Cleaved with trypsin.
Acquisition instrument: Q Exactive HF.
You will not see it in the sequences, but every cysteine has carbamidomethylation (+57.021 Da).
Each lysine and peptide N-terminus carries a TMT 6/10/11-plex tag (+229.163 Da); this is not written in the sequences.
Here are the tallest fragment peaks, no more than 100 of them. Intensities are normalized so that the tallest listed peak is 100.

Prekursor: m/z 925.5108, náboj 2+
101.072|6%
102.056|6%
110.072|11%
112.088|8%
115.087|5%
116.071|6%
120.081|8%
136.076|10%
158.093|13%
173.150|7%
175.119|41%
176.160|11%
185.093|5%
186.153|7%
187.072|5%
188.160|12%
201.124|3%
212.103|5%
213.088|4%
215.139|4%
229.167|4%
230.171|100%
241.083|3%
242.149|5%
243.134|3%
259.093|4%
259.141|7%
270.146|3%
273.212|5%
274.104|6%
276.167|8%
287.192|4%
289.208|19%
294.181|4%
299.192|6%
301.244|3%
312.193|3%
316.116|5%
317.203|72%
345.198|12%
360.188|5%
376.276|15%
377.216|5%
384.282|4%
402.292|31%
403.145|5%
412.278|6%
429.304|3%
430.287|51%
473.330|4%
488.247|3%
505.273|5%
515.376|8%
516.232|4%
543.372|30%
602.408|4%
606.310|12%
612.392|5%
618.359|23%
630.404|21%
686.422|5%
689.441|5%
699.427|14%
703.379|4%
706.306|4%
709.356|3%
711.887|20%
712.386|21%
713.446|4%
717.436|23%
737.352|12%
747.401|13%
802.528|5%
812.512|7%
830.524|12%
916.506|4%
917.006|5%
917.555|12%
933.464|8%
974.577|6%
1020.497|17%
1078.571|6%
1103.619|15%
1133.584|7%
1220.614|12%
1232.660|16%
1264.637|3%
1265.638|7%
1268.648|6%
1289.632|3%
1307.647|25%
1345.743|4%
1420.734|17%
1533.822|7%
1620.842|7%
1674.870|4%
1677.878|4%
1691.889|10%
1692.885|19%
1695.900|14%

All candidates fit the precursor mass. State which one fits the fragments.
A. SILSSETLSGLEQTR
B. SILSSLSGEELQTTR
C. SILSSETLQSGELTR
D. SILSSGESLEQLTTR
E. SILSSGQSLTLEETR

Answer: B
A count of matched b and y ions gives 13 for A, 24 for B, 12 for C, 17 for D and 12 for E.

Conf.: 99%
Annotation: {"y1": 175.119, "y2": 276.167, "y3": 377.216, "y4": 505.273, "y5": 618.359, "y6": 747.401, "y8": 933.464, "y9": 1020.497, "y10": 1133.584, "y11": 1220.614, "y12": 1307.647, "y13": 1420.734, "y14": 1533.822, "b1": 317.203, "b2": 430.287, "b3": 543.372, "b4": 630.404, "b5": 717.436, "b6": 830.524, "b7": 917.555, "b8": 974.577, "b9": 1103.619, "b10": 1232.660, "b11": 1345.743, "y1-NH3": 158.093, "y2-NH3": 259.141, "y3-NH3": 360.188, "y4-NH3": 488.247, "y12-H2O": 1289.632, "b2-H2O": 412.278, "b4-H2O": 612.392, "b5-H2O": 699.427, "b6-H2O": 812.512, "a1": 289.208, "a2": 402.292, "a3": 515.376, "a4": 602.408, "a5": 689.441, "a6": 802.528, "prec-H2O(2+)": 916.506, "internal GE": 187.072, "internal LS": 201.124, "internal EL-CO": 215.139, "internal EE-H2O": 241.083, "internal LQ": 242.149, "internal EL": 243.134, "internal EE": 259.093, "internal SGE": 274.104, "internal GEE": 316.116, "internal SGEE": 403.145, "imm(Q)": 101.072, "imm(E)": 102.056, "imm(R-NH3)": 112.088, "intact tag": 230.171, "prec-H2O(2+)+i": 917.006}